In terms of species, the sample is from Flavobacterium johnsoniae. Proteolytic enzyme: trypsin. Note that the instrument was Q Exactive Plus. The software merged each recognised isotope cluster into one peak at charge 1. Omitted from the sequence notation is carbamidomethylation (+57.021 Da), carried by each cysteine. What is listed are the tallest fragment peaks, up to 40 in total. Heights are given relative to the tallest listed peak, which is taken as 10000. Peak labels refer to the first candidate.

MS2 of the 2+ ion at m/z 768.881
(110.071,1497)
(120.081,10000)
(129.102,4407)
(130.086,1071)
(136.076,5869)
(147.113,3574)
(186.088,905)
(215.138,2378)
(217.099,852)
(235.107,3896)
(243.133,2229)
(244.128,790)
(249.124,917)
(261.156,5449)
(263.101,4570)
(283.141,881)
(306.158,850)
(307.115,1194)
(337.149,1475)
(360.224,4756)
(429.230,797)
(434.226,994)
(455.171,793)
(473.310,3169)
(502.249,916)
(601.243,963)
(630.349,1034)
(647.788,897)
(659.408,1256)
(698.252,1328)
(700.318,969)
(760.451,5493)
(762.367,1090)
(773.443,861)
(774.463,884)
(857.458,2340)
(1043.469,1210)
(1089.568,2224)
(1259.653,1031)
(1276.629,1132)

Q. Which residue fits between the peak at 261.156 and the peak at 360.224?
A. Difference 99.068, in line with valine (V) (residue mass 99.068).

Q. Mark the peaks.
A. 147.113 is y1 +K; 261.156 is y2 +N; 360.224 is y3 +V; 473.310 is y4 +I; 659.408 is y6 +SV; 760.451 is y7 +T; 1089.568 is y10 +DDV; 263.101 is b2 +FD; 129.102 is y1-H2O; 130.086 is y1-NH3; 244.128 is y2-NH3; 235.107 is a2; 186.088 is internal GQ; 120.081 is imm. F

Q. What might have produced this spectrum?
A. {"FDGQDDVTSVIVNK": "firm, 99%"}